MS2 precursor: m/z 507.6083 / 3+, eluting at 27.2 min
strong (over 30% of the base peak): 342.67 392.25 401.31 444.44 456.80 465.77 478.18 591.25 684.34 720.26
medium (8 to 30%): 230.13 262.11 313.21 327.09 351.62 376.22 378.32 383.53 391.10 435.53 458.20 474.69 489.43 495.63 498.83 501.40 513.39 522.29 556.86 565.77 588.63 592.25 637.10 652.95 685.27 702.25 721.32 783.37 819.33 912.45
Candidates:
* ESQK[+229.1629]VELSESR [confident]
Mods: a TMT 6/10/11-plex tag on K4
Molecular formula: C60[13C]4H110N17[15N]O24
Theoretical neutral mass: 1519.8045 Da
Bonds covered: 8 of 10
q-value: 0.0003
Protein match: DNA replication licensing factor MCM3 (MCM3, P25205)
Position in protein: 733-743
Measured neutral mass: 1519.803 Da
Annotation: y2 = 262.11, y3 = 391.10, y4 = 478.18, y5 = 591.25, y6 = 720.26, y7 = 819.33, y8(2+) = 588.63, y9(2+) = 652.95, y9(3+) = 435.53, b5(2+) = 401.31, b6(2+) = 465.77, b7(2+) = 522.29, b8(2+) = 565.77, b3-H2O = 327.09, b4-H2O = 684.34, b5-H2O = 783.37, b5-H2O(2+) = 392.25, b6-H2O = 912.45, b6-H2O(2+) = 456.80, b7-H2O(2+) = 513.39, b8-H2O(2+) = 556.86, b4(2+) or y6-H2O(2+) = 351.62, b4 or y6-H2O = 702.25, y5 M+1 = 592.25, y6 M+1 = 721.32

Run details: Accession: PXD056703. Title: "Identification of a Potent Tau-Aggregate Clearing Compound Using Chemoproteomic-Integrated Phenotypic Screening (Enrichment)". Source organism: Homo sapiens. The peptides come from proteins digested with trypsin. Setup: Orbitrap Fusion Lumos, CID. Fragments were measured at unit resolution, so match them within 0.5 m/z.